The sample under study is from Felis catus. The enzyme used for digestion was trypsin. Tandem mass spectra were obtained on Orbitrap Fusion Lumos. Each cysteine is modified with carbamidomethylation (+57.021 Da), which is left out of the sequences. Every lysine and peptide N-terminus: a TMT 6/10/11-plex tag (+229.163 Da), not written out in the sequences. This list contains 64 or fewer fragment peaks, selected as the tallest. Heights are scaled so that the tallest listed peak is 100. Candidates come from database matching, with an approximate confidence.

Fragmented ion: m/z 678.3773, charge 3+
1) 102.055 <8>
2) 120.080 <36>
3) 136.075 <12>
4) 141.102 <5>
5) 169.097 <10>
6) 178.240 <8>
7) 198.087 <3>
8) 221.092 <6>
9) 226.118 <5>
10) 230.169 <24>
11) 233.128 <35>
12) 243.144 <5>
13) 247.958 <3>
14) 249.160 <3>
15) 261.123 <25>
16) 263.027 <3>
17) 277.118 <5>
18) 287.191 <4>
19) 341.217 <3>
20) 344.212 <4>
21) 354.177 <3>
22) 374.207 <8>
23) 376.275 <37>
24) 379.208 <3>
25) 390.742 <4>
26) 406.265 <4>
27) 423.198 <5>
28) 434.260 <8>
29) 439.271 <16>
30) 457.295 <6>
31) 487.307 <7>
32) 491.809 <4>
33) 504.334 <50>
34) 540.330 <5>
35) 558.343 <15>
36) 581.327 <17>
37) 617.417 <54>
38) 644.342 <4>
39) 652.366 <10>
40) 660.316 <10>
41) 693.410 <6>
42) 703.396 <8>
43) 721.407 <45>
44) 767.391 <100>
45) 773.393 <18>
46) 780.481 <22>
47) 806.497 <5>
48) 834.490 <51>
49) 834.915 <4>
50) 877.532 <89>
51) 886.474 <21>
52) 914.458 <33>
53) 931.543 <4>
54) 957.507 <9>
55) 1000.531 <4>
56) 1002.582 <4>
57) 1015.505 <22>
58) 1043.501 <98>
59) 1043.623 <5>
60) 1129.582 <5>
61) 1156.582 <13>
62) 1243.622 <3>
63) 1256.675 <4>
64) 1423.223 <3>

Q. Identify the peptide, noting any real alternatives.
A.
1. GFFADFEIPYLQK, 0.99

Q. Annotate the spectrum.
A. 102.055 is imm. E | 120.080 is imm. F | 136.075 is imm. Y | 230.169 is intact tag | 233.128 is int. PY-CO | 261.123 is int. PY | 277.118 is int. FE | 287.191 is b1+ | 374.207 is int. IPY | 376.275 is y1+ | 390.742 is y4++ | 406.265 is a2+ | 434.260 is b2+ | 439.271 is y5++ | 487.307 is y2-NH3+ | 504.334 is y2+ | 581.327 is b3+ | 617.417 is y3+ | 652.366 is b4+ | 767.391 is b5+ | 780.481 is y4+ | 877.532 is y5+ | 914.458 is b6+ | 1015.505 is a7+ | 1043.501 is b7+ | 1156.582 is b8+

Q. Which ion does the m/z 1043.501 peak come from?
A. What appears at m/z 1043.501 is b7+, namely the first 7 residues (GFFADFE), charge 1+.